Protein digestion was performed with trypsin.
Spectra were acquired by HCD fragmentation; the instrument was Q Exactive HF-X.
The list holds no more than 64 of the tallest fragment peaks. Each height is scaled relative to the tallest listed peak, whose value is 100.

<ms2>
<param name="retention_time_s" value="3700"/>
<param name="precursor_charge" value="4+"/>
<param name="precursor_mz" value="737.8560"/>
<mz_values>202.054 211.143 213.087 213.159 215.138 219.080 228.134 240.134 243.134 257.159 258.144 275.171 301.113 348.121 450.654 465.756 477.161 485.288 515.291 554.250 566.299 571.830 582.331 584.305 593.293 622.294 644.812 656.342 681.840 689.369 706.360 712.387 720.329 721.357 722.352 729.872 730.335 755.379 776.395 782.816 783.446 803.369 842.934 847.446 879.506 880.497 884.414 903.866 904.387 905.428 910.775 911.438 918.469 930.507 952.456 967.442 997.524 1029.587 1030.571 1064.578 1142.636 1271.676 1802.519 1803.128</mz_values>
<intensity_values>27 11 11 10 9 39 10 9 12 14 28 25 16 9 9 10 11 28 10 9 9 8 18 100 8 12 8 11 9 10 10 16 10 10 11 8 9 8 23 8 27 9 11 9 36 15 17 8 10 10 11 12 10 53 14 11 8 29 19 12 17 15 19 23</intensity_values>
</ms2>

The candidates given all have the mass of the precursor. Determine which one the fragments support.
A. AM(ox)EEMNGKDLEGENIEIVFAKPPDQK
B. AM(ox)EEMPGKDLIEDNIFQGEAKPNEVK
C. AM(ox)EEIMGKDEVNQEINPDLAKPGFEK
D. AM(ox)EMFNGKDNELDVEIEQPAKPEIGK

Choose A, AM(ox)EEMNGKDLEGENIEIVFAKPPDQK. Matched b and y ions per candidate: 18 for A, 4 for B, 4 for C and 3 for D.

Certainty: very strong
Ions assigned: y5+ (584.305) | y8+ (930.507) | b2+ (219.080) | y9+ (1029.587) | y2-NH3+ (258.144) | y7+ (783.446) | y2+ (275.171) | y10+ (1142.636) | internal GEN (301.113) | y6+ (712.387) | y11+ (1271.676) | y2-H2O+ (257.159) | internal LE (243.134) | y15++ (842.934) | y24+++ (910.775) | b4+ (477.161) | internal PD (213.087) | y9++ (515.291) | y8++ (465.756) | internal NI (228.134) | internal IV (213.159) | internal LE-CO (215.138) | b3+ (348.121) | y5-H2O+ (566.299) | b14++ (782.816) | y10++ (571.830) | b16++ (903.866)